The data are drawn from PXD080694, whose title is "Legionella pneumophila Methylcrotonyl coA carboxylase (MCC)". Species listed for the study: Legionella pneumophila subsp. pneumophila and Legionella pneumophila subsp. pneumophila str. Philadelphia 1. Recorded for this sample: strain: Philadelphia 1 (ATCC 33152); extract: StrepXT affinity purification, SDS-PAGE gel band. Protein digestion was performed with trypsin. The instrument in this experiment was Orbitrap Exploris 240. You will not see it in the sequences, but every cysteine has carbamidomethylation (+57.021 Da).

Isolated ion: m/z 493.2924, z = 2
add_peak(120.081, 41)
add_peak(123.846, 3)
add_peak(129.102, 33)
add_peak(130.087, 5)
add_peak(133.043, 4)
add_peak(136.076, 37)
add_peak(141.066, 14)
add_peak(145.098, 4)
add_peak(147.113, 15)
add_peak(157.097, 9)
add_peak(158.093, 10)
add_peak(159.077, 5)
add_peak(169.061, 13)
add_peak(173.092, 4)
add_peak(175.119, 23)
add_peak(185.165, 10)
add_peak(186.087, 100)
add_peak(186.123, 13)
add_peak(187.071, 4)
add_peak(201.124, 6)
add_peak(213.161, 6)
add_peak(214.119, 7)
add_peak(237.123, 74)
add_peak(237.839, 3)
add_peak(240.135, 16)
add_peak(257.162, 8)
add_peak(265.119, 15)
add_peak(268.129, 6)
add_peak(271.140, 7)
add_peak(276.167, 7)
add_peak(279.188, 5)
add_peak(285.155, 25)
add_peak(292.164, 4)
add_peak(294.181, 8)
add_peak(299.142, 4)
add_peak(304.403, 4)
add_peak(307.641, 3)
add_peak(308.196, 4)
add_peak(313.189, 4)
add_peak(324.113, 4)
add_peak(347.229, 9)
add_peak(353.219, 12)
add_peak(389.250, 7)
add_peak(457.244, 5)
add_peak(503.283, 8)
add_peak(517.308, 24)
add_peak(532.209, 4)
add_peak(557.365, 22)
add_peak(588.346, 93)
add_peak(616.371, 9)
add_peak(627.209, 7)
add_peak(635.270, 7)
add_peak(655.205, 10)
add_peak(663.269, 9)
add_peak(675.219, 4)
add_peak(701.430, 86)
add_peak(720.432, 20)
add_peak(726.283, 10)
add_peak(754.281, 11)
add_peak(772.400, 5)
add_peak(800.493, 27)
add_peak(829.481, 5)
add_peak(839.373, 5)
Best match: ANVLAQITR - 99%
Modified residues: none | Formula: C42H76N14O13 | Calculated monoisotopic mass: 984.5716 Da | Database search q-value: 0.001 | Neutral mass: 984.570 Da | Termini: one end was not made by the enzyme
Ions assigned:
  186.087 b2
  588.346 y5
  701.430 y6
  800.493 y7
  285.155 b3
  517.308 y4
  175.119 y1
  169.061 b2-17
  186.123 int. NV-28
  158.093 a2
  185.165 int. VL-28
  257.162 a3
  276.167 y2
  389.250 y3
  214.119 int. NV
  213.161 int. VL
  268.129 b3-17
  313.189 int. LAQ